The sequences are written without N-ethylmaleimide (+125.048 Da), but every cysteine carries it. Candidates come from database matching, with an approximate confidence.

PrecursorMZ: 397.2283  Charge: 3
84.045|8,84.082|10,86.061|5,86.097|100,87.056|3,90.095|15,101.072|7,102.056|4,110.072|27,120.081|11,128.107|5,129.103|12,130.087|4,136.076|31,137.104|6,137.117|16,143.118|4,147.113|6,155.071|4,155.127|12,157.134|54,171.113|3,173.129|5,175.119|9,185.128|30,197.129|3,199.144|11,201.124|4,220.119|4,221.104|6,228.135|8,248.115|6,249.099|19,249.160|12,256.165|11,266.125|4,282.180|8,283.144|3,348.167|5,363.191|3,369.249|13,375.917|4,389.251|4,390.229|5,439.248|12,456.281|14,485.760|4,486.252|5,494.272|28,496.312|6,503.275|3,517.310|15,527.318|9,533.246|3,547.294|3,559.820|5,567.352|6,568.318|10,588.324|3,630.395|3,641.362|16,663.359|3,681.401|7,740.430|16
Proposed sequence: ALQHVNASLAR[+10.0083] - high, 99%
Modifications: a heavy SILAC label on R11
Chemical formula: C44[13C]6H86N14[15N]4O15
Explained intensity: 54%
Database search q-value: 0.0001
Protein match: Rho GTPase-activating protein 92B (RhoGAP92B, Q9VDS5)
Location: 226-236
Organism: Drosophila melanogaster
Neutral mass: 1188.663 Da
Order not shown by the fragments: none
Fragment annotation:
84.045|8 imm(Q-NH3),84.082|10 ?,86.061|5 ?,86.097|100 imm(L/I),87.056|3 imm(N),90.095|15 ?,101.072|7 imm(Q),102.056|4 ?,110.072|27 imm(H),120.081|11 ?,128.107|5 ?,129.103|12 ?,130.087|4 ?,136.076|31 ?,137.104|6 ?,137.117|16 ?,143.118|4 ?,147.113|6 ?,155.071|4 ?,155.127|12 ?,157.134|54 a2,171.113|3 ?,173.129|5 SL-CO internal,175.119|9 ?,185.128|30 b2,197.129|3 ?,199.144|11 ?,201.124|4 SL internal,220.119|4 ?,221.104|6 ?,228.135|8 ?,248.115|6 ?,249.099|19 ?,249.160|12 ?,256.165|11 y2,266.125|4 QH internal,282.180|8 ?,283.144|3 ?,348.167|5 ?,363.191|3 ?,369.249|13 y3,375.917|4 ?,389.251|4 ?,390.229|5 ?,439.248|12 y8 2+,456.281|14 y4,485.760|4 ?,486.252|5 ?,494.272|28 b10-H2O 2+,496.312|6 ?,503.275|3 b10 2+,517.310|15 ?,527.318|9 y5,533.246|3 ?,547.294|3 ?,559.820|5 y10 2+,567.352|6 ?,568.318|10 ?,588.324|3 ?,630.395|3 ?,641.362|16 y6,663.359|3 b6,681.401|7 ?,740.430|16 y7

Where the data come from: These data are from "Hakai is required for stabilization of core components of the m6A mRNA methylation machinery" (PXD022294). The sample is from Drosophila melanogaster. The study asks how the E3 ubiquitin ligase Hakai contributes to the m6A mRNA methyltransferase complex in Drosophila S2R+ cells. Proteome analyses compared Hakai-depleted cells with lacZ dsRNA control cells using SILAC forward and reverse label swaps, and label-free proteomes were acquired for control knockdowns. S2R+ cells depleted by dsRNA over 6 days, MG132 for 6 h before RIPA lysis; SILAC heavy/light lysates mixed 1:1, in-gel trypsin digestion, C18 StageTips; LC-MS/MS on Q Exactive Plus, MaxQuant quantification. Sample conditions: strain: S2R+; material: cells; silac mix: Hakai knockdown (heavy) vs lacZ control knockdown (light), forward. enzyme=trypsin. Fragmentation by HCD; spectra measured on Q Exactive Plus.